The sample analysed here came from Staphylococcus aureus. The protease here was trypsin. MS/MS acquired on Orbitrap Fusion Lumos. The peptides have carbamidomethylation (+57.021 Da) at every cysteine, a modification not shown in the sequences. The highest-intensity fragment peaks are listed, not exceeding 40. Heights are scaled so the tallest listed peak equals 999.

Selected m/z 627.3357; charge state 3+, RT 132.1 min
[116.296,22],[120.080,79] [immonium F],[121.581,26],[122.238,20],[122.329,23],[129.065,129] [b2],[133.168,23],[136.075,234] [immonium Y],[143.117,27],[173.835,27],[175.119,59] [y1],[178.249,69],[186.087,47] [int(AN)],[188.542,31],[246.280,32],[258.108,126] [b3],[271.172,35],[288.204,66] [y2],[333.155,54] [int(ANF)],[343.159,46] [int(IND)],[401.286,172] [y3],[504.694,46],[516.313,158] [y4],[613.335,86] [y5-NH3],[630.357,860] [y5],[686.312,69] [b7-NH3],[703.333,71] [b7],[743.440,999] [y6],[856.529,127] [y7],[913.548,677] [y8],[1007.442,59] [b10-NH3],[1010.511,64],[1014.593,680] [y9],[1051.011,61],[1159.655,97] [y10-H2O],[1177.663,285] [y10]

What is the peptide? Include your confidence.
GAELANFYTGIINDLLR (high, 99%)